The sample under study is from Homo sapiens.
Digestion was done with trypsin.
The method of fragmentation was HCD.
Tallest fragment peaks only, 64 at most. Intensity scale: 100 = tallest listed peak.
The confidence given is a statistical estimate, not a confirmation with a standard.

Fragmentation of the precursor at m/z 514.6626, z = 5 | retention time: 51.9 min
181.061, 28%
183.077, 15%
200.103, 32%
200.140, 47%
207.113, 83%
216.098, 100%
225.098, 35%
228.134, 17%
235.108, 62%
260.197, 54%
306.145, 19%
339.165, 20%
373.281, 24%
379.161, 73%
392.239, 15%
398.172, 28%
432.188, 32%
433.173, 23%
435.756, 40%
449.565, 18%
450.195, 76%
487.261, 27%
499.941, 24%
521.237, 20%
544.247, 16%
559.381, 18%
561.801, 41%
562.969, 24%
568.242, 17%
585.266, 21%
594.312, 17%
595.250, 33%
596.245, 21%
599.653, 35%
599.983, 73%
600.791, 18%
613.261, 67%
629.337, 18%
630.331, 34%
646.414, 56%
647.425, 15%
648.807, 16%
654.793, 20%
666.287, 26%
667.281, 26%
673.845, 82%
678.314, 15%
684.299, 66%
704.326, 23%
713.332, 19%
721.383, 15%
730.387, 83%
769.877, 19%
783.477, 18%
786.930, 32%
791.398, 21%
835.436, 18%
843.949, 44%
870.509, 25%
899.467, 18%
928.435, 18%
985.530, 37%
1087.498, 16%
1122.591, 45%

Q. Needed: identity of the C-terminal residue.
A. It is lysine (K).

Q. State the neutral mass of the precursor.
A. (m/z − 1.00728) × 5 = 2568.277 Da.

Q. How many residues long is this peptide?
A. Number of residues: 23.

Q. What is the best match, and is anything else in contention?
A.
- SQYAYAAQNLLSHHDSHSSVILK (almost certain, 99%)

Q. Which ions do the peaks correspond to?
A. [(200.10, "internal AQ"), (200.14, "internal NL-CO"), (207.11, "internal YA-CO"), (216.10, "b2"), (225.10, "internal SH"), (228.13, "internal NL"), (235.11, "internal YA"), (260.20, "y2"), (306.15, "internal AYA"), (373.28, "y3"), (379.16, "b3"), (392.24, "y7 2+"), (398.17, "internal YAY"), (432.19, "b4-H2O"), (433.17, "b4-NH3"), (435.76, "y8 2+"), (449.57, "y12 3+"), (450.20, "b4"), (487.26, "y13 3+"), (559.38, "y5"), (561.80, "y10 2+"), (562.97, "y15 3+"), (585.27, "a5"), (595.25, "b5-H2O"), (613.26, "b5"), (629.34, "y17 3+"), (630.33, "y11 2+"), (646.41, "y6"), (666.29, "b6-H2O"), (673.85, "y12 2+"), (684.30, "b6"), (721.38, "y13-H2O 2+"), (730.39, "y13 2+"), (783.48, "y7"), (786.93, "y14 2+"), (835.44, "y15-NH3 2+"), (843.95, "y15 2+"), (870.51, "y8"), (899.47, "y16-NH3 2+"), (985.53, "y9"), (1122.59, "y10")]

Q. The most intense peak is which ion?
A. m/z 216.098 is due to b2, that is, the first 2 residues (SQ), charge 1+.